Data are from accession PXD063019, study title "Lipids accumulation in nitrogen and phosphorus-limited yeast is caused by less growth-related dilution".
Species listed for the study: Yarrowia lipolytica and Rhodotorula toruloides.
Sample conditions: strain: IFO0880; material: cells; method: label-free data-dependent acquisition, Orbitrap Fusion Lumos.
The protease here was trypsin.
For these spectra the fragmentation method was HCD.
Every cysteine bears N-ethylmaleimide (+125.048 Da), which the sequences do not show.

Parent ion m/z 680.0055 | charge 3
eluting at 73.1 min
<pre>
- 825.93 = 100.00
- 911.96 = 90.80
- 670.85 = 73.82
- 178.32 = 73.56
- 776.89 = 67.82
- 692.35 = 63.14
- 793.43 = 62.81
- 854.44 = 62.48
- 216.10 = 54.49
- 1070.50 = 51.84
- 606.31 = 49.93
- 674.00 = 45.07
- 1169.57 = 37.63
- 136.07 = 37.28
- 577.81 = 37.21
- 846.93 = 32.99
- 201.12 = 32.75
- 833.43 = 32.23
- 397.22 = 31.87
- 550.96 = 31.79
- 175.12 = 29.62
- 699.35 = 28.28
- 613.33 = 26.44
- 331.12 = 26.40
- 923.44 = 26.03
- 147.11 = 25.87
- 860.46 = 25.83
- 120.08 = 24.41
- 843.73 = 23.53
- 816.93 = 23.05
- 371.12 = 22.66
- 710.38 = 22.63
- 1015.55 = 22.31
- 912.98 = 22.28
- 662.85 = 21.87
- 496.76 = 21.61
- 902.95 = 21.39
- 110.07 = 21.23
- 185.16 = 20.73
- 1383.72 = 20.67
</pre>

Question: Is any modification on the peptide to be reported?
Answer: Nope.

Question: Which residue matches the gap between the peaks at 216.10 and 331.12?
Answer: Observed difference: 115.02. Matching residue: aspartate (D). Residue mass: 115.03.

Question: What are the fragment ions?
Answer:
mz,ion
147.11,y1
699.35,y6
923.44,y8
1070.50,y9
1169.57,y10
1383.72,y12
692.35,y12²⁺
825.93,y15²⁺
854.44,y16²⁺
911.96,y17²⁺
216.10,b2
331.12,b3
816.93,y15-H2O²⁺
902.95,y17-H2O²⁺
371.12,b4-NH3
674.00,prec-H2O³⁺
110.07,imm H
120.08,imm F
136.07,imm Y

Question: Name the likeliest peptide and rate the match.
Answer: TNDGPGLTLVFSHANGFYK
How sure: 0.99

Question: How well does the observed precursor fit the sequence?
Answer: The calculated m/z comes out at 680.0058, for an error of -0.5 ppm.

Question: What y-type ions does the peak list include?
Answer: y1, y6, y8, y9, y10, y12, y15, y16 and y17.